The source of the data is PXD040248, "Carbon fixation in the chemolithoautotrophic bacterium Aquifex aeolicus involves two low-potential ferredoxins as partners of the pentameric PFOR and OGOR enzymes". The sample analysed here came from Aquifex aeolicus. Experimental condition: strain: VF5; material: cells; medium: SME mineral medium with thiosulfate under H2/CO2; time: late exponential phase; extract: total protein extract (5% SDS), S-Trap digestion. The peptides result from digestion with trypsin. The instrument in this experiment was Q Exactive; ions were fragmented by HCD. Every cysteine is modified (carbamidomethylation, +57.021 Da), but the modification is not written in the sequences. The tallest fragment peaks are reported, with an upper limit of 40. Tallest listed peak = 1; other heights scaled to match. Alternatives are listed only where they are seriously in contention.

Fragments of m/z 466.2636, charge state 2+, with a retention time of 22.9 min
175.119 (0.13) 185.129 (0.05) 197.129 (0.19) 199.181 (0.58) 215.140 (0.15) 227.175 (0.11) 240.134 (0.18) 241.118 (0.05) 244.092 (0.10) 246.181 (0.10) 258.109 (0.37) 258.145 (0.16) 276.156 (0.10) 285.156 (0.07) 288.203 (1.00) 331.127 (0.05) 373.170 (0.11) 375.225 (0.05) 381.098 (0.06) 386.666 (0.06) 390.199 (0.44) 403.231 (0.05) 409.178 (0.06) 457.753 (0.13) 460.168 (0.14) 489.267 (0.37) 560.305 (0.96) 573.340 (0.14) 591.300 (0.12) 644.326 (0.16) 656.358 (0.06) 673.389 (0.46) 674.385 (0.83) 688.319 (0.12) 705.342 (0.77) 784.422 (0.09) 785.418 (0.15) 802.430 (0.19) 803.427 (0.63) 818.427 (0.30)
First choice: KETGIDLR (very high, 99%)
Calculated monoisotopic mass: 930.5134 Da
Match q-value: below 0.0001
Protein match: Chaperone protein DnaK (dnaK, O67118)
Residues: 245-252
Interpreted peaks:
ion	m/z
y1	175.119
b2-H2O	240.134
b2-NH3	241.118
b2	258.145
y2	288.203
y3	403.231
precursor-NH3²⁺	457.753
y5	573.340
b6	644.326
y6	674.385
y7-H2O	785.418
y7	803.427
Likely interfering peptide: GAEIAVNEK (2+), giving b3 258.109, y2 276.156, y3 390.199, y4 489.267, y5 560.305, y6 673.389, y7 802.430